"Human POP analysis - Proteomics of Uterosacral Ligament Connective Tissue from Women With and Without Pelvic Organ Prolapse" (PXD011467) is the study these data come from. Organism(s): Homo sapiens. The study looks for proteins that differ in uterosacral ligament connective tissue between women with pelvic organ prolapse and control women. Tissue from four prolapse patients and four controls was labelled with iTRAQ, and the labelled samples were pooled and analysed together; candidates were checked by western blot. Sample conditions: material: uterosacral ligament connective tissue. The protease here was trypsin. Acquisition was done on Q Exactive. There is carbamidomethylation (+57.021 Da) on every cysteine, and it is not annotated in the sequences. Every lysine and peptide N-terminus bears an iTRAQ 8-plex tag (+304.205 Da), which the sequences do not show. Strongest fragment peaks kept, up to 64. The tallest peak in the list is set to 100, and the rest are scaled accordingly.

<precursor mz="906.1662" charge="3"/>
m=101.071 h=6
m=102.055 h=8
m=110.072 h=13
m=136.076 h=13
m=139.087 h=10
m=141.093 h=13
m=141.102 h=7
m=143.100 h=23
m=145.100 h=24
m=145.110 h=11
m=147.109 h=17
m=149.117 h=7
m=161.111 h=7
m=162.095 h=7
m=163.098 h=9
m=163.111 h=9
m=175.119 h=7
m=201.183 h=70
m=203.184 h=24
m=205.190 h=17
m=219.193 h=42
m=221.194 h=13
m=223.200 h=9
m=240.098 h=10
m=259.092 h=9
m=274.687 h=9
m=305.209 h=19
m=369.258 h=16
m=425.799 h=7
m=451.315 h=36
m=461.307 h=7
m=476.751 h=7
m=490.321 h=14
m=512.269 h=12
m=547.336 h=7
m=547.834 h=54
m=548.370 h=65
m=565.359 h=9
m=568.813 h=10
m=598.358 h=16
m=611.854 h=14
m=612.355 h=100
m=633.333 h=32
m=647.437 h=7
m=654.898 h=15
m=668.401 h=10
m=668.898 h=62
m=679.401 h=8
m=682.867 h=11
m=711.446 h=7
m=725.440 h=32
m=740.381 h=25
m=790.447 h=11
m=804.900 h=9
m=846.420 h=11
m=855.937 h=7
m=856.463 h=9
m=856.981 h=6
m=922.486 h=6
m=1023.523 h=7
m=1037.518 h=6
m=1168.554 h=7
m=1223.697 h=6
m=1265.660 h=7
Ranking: {"KLEDEILVMDDQNNK": "almost certain, 99%"}
Mods: only the fixed ones
Molecular formula: C96[13C]21H198N29[15N]3O38S
Calculated monoisotopic mass: 2715.4881 Da
Cleavages seen: 13 of 14
Neutral mass: 2715.477 Da
Order taken from the database: D11-Q12
Peak labels:
m=101.071 h=6 (imm(Q))
m=102.055 h=8 (imm(E))
m=110.072 h=13 (unknown)
m=136.076 h=13 (unknown)
m=139.087 h=10 (unknown)
m=141.093 h=13 (unknown)
m=141.102 h=7 (unknown)
m=143.100 h=23 (unknown)
m=145.100 h=24 (unknown)
m=145.110 h=11 (unknown)
m=147.109 h=17 (unknown)
m=149.117 h=7 (unknown)
m=161.111 h=7 (unknown)
m=162.095 h=7 (unknown)
m=163.098 h=9 (unknown)
m=163.111 h=9 (unknown)
m=175.119 h=7 (unknown)
m=201.183 h=70 (unknown)
m=203.184 h=24 (unknown)
m=205.190 h=17 (unknown)
m=219.193 h=42 (unknown)
m=221.194 h=13 (unknown)
m=223.200 h=9 (unknown)
m=240.098 h=10 (unknown)
m=259.092 h=9 (unknown)
m=274.687 h=9 (unknown)
m=305.209 h=19 (tag ion)
m=369.258 h=16 (b1^2)
m=425.799 h=7 (b2^2)
m=451.315 h=36 (y1)
m=461.307 h=7 (unknown)
m=476.751 h=7 (unknown)
m=490.321 h=14 (b3^2)
m=512.269 h=12 (unknown)
m=547.336 h=7 (unknown)
m=547.834 h=54 (b4^2)
m=548.370 h=65 (unknown)
m=565.359 h=9 (y2)
m=568.813 h=10 (unknown)
m=598.358 h=16 (unknown)
m=611.854 h=14 (unknown)
m=612.355 h=100 (b5^2)
m=633.333 h=32 (unknown)
m=647.437 h=7 (unknown)
m=654.898 h=15 (unknown)
m=668.401 h=10 (unknown)
m=668.898 h=62 (b6^2)
m=679.401 h=8 (y3)
m=682.867 h=11 (unknown)
m=711.446 h=7 (unknown)
m=725.440 h=32 (b7^2)
m=740.381 h=25 (unknown)
m=790.447 h=11 (unknown)
m=804.900 h=9 (unknown)
m=846.420 h=11 (unknown)
m=855.937 h=7 (unknown)
m=856.463 h=9 (unknown)
m=856.981 h=6 (unknown)
m=922.486 h=6 (y5)
m=1023.523 h=7 (unknown)
m=1037.518 h=6 (y6)
m=1168.554 h=7 (y7)
m=1223.697 h=6 (b5)
m=1265.660 h=7 (unknown)